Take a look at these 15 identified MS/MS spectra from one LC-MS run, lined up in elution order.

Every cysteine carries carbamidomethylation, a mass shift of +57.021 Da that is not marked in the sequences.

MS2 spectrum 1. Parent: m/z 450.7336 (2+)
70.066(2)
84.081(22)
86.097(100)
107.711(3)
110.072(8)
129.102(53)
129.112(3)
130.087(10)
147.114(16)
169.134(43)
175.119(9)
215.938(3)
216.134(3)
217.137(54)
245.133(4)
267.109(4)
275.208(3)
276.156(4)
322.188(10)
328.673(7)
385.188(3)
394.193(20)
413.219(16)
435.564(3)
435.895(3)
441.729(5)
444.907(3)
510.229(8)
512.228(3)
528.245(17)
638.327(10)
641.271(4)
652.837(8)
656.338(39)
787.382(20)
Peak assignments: y1 +K 147.114, y2 +E 276.156, y3 +H 413.219, y4 +D 528.245, y5 +K 656.338, y5 2+ 328.673, y6 +M 787.382, y6 2+ 394.193, b2 +IM 245.133, y1-H2O 129.102, y1-NH3 130.087, y4-H2O 510.229, y5-H2O 638.327, y6-H2O 2+ 385.188, a2 217.137, precursor-H2O 2+ 441.729, int. HE 267.109, int. MKDH 512.228, immonium K-NH3 84.081, immonium L/I 86.097, immonium H 110.072
Potential peptides: {"IMKDHEK": "99%"}
Elemental formula: C38H65N11O12S | Matched intensity: 81% | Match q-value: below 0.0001

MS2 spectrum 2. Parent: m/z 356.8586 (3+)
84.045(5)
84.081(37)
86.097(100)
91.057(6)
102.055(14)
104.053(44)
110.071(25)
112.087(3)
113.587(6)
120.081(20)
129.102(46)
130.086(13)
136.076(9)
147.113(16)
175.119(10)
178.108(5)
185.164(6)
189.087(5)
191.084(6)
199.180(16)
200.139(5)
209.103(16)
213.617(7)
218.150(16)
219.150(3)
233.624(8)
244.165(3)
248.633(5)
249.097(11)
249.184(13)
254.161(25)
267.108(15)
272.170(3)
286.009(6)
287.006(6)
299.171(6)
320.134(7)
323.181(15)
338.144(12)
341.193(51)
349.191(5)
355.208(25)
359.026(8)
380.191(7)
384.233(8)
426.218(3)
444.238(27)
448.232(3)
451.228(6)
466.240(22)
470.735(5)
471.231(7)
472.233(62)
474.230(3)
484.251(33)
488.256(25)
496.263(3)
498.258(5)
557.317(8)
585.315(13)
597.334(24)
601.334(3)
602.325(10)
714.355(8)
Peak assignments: y1 +K 147.113, y2 +A 218.150, y3 +H 355.208, y3 2+ 178.108, y4 +E 484.251, y5 +I 597.334, y5 2+ 299.171, b2 +RP 254.161, b3 +S 341.193, b4 +M 472.233, b5 +I 585.315, b6 +E 714.355, y1-H2O 129.102, y1-NH3 130.086, y2-H2O 200.139, y4-H2O 466.240, y4-H2O 2+ 233.624, b3-H2O 323.181, a4 444.238, int. HA 209.103, int. EH-H2O 249.097, int. EH 267.108, int. EHA-H2O 320.134, int. EHA 338.144, int. IEH 380.191, int. IEHA 451.228, immonium E-H2O 84.045, immonium K-NH3 84.081, immonium L/I 86.097, immonium E 102.055, immonium M 104.053, immonium H 110.071, immonium R-NH3 112.087
Potential peptides: {"RPSMIEHAK": "99%"}
Elemental formula: C45H77N15O13S | Matched intensity: 76% | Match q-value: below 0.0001

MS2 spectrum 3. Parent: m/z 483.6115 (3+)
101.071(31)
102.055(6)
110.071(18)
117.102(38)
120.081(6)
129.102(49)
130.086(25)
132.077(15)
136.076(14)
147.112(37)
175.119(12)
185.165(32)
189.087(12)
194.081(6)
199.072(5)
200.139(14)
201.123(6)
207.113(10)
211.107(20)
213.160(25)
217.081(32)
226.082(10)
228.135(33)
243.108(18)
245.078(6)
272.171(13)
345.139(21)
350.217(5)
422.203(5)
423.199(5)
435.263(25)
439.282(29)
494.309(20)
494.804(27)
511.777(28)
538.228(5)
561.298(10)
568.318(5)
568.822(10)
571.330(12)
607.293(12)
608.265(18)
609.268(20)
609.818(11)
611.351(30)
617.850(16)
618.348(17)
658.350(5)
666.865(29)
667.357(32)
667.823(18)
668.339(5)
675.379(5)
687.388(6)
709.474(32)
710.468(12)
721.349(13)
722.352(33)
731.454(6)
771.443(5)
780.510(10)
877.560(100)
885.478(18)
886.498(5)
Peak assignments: y1 +K 147.112, y6 709.474, y7 +A 780.510, y8 +P 877.560, y8 2+ 439.282, y11 2+ +SEQ 611.351, y12 2+ +Q 675.379, b2 +VQ 228.135, y1-H2O 129.102, y1-NH3 130.086, y9-NH3 2+ 494.804, y12-NH3 2+ 666.865, b2-NH3 211.107, b7-H2O 722.352, a2 200.139, int. QSE 345.139, immonium Q 101.071, immonium E 102.055
Potential peptides: {"VQSEQPAPRPLVK": "99%"}
Elemental formula: C64H109N19O19 | Matched intensity: 46% | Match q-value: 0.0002

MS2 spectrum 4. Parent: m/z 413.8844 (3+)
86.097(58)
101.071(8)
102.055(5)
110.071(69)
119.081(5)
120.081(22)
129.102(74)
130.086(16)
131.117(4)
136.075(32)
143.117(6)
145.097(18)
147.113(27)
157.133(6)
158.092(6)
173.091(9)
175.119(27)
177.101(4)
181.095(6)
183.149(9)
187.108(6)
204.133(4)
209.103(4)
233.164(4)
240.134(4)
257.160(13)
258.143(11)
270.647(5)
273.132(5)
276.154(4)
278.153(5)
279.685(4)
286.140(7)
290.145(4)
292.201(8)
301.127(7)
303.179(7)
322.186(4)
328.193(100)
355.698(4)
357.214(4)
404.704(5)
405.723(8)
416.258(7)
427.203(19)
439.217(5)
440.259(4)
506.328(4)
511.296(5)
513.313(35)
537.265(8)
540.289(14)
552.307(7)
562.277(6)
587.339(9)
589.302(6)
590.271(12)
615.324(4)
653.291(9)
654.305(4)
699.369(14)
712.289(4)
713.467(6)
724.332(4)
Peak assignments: y1 +R 175.119, y2 +Q 303.179, y3 +L 416.258, y4 +P 513.313, y4 2+ 257.160, b2 +HY 301.127, b5 +FAA 590.271, y1-NH3 158.092, a2 273.132, a5 562.277, immonium L/I 86.097, immonium Q 101.071, immonium H 110.071, immonium F 120.081, immonium Y 136.075
Potential peptides: {"HYFAAHPLQR": "99%"}
Elemental formula: C58H82N18O13 | Matched intensity: 38% | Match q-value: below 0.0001

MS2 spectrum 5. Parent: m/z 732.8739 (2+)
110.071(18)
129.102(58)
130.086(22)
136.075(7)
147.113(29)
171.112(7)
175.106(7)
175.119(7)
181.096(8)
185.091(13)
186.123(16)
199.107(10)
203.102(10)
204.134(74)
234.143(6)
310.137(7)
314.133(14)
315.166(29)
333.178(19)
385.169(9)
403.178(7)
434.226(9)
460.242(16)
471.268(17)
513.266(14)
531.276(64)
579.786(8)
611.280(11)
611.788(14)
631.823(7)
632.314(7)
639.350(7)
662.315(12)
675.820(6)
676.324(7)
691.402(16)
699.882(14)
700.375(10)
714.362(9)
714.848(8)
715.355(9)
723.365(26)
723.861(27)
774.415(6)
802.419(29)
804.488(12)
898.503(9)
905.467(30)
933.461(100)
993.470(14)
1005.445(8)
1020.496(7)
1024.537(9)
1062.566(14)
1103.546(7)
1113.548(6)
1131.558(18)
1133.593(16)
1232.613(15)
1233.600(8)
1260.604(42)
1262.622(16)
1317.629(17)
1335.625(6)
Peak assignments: y1 +K 147.113, y6 691.402, y7 +I 804.488, y9 +EE 1062.566, y10 +A 1133.593, y11 +E 1262.622, y11 2+ 631.823, b2 +TT 203.102, b4 +EA 403.178, y1-H2O 129.102, y1-NH3 130.086, b2-H2O 185.091, b3-H2O 314.133, b4-H2O 385.169, a2 175.106, precursor-H2O 2+ 723.861
Potential peptides: {"TTEAEEISTKVEK": "95%"}
Elemental formula: C61H105N15O26 | Matched intensity: 26% | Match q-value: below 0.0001
Likely interfering peptide: LSNRPAYMPTEGK (2+), giving y2 204.134, b3 315.166, y3 333.178, y4 434.226, b4 471.268, y5 531.276, y6 662.315, b7 802.419, b8 933.461, y9 993.470, b10 1131.558, b11 1260.604, b12 1317.629

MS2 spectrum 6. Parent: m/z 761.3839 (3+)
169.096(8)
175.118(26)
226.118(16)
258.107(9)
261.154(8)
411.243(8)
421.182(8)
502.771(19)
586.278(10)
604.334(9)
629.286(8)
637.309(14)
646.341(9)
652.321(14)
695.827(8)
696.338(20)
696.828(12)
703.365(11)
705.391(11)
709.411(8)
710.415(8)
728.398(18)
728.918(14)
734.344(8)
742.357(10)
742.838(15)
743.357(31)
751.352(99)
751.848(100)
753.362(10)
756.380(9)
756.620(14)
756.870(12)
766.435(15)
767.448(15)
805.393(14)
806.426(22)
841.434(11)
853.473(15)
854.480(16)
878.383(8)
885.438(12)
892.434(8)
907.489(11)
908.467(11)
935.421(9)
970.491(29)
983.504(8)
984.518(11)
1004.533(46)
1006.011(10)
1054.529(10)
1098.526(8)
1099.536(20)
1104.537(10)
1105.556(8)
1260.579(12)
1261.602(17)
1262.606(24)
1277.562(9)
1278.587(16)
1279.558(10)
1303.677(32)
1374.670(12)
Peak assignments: y1 +R 175.118, y5 604.334, y6 +T 705.391, y7 +T 806.426, y8 +T 907.489, y9 +P 1004.533, y9 2+ 502.771, y12 +PTT 1303.677, y14 2+ +HA 756.380, y17 2+ +SNG 885.438, y19 2+ +GI 970.491, y20 2+ +A 1006.011, y21 3+ +P 703.365, b14 1278.587, b22 2+ 1054.529, b8-H2O 696.338, b9-H2O 753.362, b14-H2O 1260.579, b14-NH3 1261.602, int. PAG 226.118, b14-NH3 isotope 1262.606
Potential peptides: {"SSPAGISNGHAPTTPTTTTTVQR": "99%"}
Elemental formula: C94H156N30O36 | Matched intensity: 36% | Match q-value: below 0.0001

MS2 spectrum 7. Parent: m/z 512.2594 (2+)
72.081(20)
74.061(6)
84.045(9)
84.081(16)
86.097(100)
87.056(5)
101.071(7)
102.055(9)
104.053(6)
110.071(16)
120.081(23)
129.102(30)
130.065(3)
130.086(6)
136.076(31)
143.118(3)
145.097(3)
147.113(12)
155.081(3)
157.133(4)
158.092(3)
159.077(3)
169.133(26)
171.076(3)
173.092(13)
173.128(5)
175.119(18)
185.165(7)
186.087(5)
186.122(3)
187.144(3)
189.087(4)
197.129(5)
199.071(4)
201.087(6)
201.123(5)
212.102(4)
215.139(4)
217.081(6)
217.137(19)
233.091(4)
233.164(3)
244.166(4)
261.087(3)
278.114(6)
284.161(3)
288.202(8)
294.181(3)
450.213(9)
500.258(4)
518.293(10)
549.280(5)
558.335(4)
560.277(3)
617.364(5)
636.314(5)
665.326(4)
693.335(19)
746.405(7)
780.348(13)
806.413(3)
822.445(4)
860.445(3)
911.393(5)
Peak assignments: y1 +R 175.119, y2 +L 288.202, y4 +TE 518.293, y5 +V 617.364, y6 +E 746.405, y7 +N 860.445, b2 +YN 278.114, y1-NH3 158.092, b2-NH3 261.087, immonium V 72.081, immonium T 74.061, immonium E-H2O 84.045, immonium L/I 86.097, immonium N 87.056, immonium E 102.055, immonium Y 136.076
Potential peptides: {"YNEVTELR": "99%"}
Elemental formula: C44H70N12O16 | Matched intensity: 41% | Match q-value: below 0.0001

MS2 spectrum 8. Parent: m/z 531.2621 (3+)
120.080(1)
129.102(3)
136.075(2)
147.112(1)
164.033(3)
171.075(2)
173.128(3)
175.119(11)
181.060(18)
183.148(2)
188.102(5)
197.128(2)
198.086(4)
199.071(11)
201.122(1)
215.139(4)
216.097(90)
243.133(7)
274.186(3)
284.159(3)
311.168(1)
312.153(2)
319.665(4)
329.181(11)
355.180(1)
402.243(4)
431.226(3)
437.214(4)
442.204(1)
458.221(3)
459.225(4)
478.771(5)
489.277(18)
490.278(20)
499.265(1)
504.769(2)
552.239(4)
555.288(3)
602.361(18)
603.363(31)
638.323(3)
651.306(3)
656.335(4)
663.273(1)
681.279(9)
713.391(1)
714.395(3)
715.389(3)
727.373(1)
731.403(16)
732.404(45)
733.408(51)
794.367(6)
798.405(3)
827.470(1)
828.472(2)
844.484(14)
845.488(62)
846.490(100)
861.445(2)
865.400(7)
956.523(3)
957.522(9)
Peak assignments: y1 +R 175.119, y3 +FD 437.214, y4 +D 552.239, y5 +E 681.279, y6 +L 794.367, y7 +A 865.400, b5 555.288, b6 +T 656.335, b7 +A 727.373, b8 +A 798.405, y5-H2O 663.273, b6-H2O 638.323, b6-H2O 2+ 319.665, b7-H2O 2+ 355.180, immonium F 120.080
Potential peptides: {"KNPTNTAALEDFDR": "90%"}
Elemental formula: C67H106N20O25 | Matched intensity: 9% | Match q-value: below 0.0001
Likely interfering peptide: SQLELSQVR (2+), giving b2 216.097, y2 274.186, b3 329.181, y3 402.243, b4 458.221, y4 489.277, y5 602.361, y6 731.403, y7 844.484

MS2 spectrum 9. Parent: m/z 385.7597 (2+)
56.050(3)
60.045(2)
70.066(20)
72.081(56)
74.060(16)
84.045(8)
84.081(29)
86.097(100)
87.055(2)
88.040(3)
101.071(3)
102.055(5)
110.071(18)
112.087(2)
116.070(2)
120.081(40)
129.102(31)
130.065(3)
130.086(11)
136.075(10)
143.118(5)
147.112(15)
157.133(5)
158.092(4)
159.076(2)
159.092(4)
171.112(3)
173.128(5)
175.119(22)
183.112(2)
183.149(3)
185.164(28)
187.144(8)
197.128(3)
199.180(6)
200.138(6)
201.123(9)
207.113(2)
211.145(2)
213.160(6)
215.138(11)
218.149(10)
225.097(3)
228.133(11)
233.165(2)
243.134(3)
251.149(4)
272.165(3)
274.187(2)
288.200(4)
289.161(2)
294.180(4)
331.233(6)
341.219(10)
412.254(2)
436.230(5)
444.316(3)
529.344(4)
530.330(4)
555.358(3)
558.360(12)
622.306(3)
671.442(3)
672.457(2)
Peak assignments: y1 +K 147.112, y2 +A 218.149, y3 +I 331.233, y4 +L 444.316, y5 +N 558.360, y6 +L 671.442, b2 +VL 213.160, y1-H2O 129.102, y1-NH3 130.086, y2-H2O 200.138, y2-NH3 201.123, a2 185.164, int. LN 228.133, int. LNL 341.219, int. NLIA 412.254, immonium V 72.081, immonium K-NH3 84.081, immonium L/I 86.097, immonium N 87.055
Potential peptides: {"VLNLIAK": "99%"}
Elemental formula: C36H67N9O9 | Matched intensity: 57% | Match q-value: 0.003

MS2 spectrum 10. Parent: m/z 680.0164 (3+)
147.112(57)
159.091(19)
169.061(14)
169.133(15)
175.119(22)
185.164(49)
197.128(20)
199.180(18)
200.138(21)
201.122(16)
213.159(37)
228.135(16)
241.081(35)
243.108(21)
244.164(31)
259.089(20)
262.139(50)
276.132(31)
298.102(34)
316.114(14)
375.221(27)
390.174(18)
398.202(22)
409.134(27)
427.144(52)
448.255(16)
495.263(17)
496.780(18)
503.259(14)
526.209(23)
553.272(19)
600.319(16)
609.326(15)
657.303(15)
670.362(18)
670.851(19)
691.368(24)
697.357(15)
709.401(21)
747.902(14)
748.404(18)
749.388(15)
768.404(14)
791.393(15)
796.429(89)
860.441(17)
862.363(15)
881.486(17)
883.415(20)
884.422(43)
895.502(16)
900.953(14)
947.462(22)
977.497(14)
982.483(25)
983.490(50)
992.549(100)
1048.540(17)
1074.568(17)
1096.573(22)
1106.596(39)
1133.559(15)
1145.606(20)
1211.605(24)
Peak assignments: y1 +K 147.112, y2 +P 244.164, y4 +NH 495.263, y6 +TI 709.401, y7 +S 796.429, y8 +V 895.502, y8 2+ 448.255, y9 +P 992.549, y9 2+ 496.780, y10 +N 1106.596, y12 2+ +FQ 691.368, y13 2+ +I 747.902, b3 +EGE 316.114, b6 +EVI 657.303, y11-NH3 2+ 609.326, b2-H2O 169.061, b3-H2O 298.102, b4-H2O 427.144, b5-H2O 526.209, int. FQN 390.174, int. NPVS 398.202, int. IFQN 503.259, y13 2+ isotope 748.404
Potential peptides: {"EGEEVIFQNPVSTINHPK": "90%"}
Elemental formula: C90H140N24O30 | Matched intensity: 42% | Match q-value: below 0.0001

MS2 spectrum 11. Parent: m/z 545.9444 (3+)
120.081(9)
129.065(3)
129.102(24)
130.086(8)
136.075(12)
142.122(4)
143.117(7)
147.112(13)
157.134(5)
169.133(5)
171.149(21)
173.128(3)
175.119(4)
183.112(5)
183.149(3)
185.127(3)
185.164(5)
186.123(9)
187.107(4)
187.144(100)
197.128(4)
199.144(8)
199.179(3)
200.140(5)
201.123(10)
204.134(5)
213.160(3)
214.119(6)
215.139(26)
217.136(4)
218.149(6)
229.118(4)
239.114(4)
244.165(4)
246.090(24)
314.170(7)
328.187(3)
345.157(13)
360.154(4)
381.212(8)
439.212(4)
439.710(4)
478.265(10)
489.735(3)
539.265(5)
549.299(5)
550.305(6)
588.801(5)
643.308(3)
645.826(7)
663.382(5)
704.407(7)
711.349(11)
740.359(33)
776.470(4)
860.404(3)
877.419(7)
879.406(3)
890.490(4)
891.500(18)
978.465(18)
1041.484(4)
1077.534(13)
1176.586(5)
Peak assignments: y1 +K 147.112, y2 +A 218.149, y3 +Y 381.212, y5 +FD 643.308, y6 +P 740.359, y7 +H 877.419, y7 2+ 439.212, y8 +T 978.465, y8 2+ 489.735, y9 +V 1077.534, y9 2+ 539.265, y10 2+ +V 588.801, y11 2+ +N 645.826, y12 2+ +M 711.349, b2 +TL 215.139, y1-H2O 129.102, y1-NH3 130.086, y2-H2O 200.140, y2-NH3 201.123, b2-H2O 197.128, a2 187.144, int. NV-CO 186.123, int. NV 214.119, int. TH 239.114, int. MN 246.090, int. MNV 345.157, int. PFD 360.154, immonium F 120.081, immonium Y 136.075, y7 2+ isotope 439.710
Potential peptides: {"TLMNVVTHPFDYAK": "99%"}
Elemental formula: C75H114N18O21S | Matched intensity: 68% | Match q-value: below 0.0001
Likely interfering peptide: VVDLLAPYAK (2+), giving b2 199.144, b3 314.170, y4 478.265, y5 549.299, y8 890.490

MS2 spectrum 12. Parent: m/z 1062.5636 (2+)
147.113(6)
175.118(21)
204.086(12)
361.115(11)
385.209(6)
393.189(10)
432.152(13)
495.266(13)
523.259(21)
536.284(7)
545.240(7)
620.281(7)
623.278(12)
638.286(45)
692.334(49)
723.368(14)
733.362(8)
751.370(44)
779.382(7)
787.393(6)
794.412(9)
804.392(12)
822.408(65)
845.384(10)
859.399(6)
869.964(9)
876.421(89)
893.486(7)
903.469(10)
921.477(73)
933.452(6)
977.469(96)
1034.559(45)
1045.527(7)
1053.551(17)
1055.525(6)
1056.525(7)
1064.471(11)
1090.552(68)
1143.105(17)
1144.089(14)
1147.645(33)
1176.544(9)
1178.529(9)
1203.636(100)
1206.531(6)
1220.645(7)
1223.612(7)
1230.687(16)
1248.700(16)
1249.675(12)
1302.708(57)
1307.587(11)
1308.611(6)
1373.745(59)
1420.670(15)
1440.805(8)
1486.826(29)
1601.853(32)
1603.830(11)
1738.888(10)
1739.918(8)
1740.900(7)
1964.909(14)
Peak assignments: y1 +R 175.118, y3 +SM 393.189, y5 +TE 623.278, y8 +PGV 876.421, y9 +T 977.469, y10 +I 1090.552, y11 +L 1203.636, y12 +V 1302.708, y13 +A 1373.745, y14 +L 1486.826, y15 +D 1601.853, y16 2+ +H 869.964, b5 523.259, b6 +D 638.286, b7 +L 751.370, b8 +A 822.408, b9 +V 921.477, b10 +L 1034.559, b11 +I 1147.645, b12 +T 1248.700, y8-NH3 859.399, b6-H2O 620.281, b7-H2O 733.362, b8-H2O 804.392, b9-H2O 903.469, b12-H2O 1230.687, a5 495.266, a8 794.412, a9 893.486, precursor-H2O 2+ 1053.551
Potential peptides: {"VGTQHDLAVLITPGVTESMR": "99%"}
Elemental formula: C91H154N26O30S | Matched intensity: 74% | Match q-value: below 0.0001

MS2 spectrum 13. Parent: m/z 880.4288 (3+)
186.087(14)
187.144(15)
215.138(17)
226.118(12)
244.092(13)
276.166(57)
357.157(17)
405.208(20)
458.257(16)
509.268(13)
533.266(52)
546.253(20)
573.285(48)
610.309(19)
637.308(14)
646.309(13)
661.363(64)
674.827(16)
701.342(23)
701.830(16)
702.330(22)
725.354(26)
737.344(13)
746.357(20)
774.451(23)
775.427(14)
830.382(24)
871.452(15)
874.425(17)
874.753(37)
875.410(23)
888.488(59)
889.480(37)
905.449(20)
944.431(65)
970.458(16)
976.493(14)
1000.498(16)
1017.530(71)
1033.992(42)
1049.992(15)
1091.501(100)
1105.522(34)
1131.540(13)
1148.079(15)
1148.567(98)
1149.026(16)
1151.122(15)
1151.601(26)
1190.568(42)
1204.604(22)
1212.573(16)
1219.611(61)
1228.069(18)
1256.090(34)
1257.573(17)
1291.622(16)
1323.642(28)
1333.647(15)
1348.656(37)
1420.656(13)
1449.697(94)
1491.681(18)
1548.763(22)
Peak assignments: y2 +TR 276.166, y3 +E 405.208, y4 +Q 533.266, y5 +K 661.363, y6 +I 774.451, y7 +N 888.488, y8 +E 1017.530, y8 2+ 509.268, y9 +M 1148.567, y10 +A 1219.611, y10 2+ 610.309, y11 +E 1348.656, y11 2+ 674.827, y12 +T 1449.697, y12 2+ 725.354, y13 +V 1548.763, y15 2+ +NF 905.449, y18 2+ +GAE 1033.992, y21 2+ +ELD 1212.573, y22 2+ +S 1256.090, b4 458.257, b5 +D 573.285, b7 +GA 701.342, b8 +E 830.382, b9 +N 944.431, b10 +F 1091.501, b10 2+ 546.253, b11 +V 1190.568, b12 +T 1291.622, b12 2+ 646.309, b13 +E 1420.656, b14 +A 1491.681, b14 2+ 746.357, y7-NH3 871.452, y8-NH3 1000.498, y9-NH3 1131.540, b12-H2O 2+ 637.308, b13-H2O 2+ 701.830, b13-NH3 2+ 702.330, b14-H2O 2+ 737.344, precursor-H2O 3+ 874.425, precursor-NH3 3+ 874.753, int. EN 244.092
Potential peptides: {"KSELDGAENFVTEAMENIKQETR": "99%"}
Elemental formula: C110H179N31O42S | Matched intensity: 78% | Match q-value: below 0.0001

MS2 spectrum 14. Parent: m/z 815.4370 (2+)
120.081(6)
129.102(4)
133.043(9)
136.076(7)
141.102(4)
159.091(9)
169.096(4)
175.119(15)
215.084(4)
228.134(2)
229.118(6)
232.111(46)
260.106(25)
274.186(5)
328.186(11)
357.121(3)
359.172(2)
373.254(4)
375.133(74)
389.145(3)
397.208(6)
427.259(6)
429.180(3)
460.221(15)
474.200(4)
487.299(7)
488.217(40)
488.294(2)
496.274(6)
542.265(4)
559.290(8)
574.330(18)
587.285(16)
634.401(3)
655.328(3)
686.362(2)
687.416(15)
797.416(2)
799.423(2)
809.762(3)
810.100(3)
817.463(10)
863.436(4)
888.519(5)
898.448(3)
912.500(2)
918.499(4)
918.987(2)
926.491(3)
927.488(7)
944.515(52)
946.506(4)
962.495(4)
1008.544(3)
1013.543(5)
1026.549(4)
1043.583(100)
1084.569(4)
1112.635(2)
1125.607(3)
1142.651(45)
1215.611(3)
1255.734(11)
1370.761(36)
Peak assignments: y1 +R 175.119, y2 +V 274.186, y3 +V 373.254, y4 +N 487.299, y5 +S 574.330, y6 +L 687.416, y8 +QE 944.515, y9 +V 1043.583, y10 +V 1142.651, y11 +L 1255.734, y12 +D 1370.761, b2 +CV 260.106, b3 +D 375.133, b4 +L 488.217, b5 +V 587.285, y7-NH3 799.423, y8-NH3 927.488, y9-NH3 1026.549, b3-H2O 357.121, a1 133.043, a2 232.111, a4 460.221, a5 559.290, int. VQ 228.134, int. DL 229.118, int. VDL 328.186
Potential peptides: {"CVDLVVQELSNVVR": "99%"}
Elemental formula: C69H120N20O23S | Matched intensity: 80% | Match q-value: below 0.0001

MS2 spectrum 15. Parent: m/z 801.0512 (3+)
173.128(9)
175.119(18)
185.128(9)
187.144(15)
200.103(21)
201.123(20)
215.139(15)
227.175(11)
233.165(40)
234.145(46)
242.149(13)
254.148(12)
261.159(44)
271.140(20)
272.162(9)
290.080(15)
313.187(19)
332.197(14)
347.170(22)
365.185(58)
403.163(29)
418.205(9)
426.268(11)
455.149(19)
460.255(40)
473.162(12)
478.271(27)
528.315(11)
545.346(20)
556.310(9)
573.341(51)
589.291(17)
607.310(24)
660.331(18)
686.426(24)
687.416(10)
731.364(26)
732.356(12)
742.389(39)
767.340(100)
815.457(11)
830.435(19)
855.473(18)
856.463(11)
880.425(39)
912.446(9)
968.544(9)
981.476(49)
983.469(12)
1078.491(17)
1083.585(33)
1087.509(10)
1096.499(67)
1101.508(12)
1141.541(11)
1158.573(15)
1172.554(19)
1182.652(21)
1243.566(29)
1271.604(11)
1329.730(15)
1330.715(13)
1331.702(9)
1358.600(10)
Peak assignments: y2 +SK 234.145, y3 +M 365.185, y4 +I 478.271, y5 +E 607.310, y6 +C 767.340, y7 +L 880.425, y8 +T 981.476, y9 +D 1096.499, y10 +F 1243.566, y11 +D 1358.600, b2 +LF 261.159, b3 +A 332.197, b4 +Q 460.255, b5 +L 573.341, b6 +I 686.426, b7 +E 815.457, b10 +NND 1158.573, y3-H2O 347.170, y9-H2O 1078.491, b5-NH3 556.310, b10-NH3 1141.541, a2 233.165, a5 545.346, int. TL-CO 187.144, int. AQ 200.103, int. TL 215.139, int. LI 227.175, int. QL 242.149, int. CE 290.080, int. AQL 313.187, int. LCE 403.163, int. AQLI 426.268, int. ENND 473.162
Potential peptides: {"LFAQLIENNDFDTLCEIMSK": "99%"}
Elemental formula: C105H165N25O35S2 | Matched intensity: 66% | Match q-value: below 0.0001

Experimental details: The sample derives from Nasonia vitripennis. Proteolytic enzyme: trypsin. The mass spectrometer was Q Exactive HF.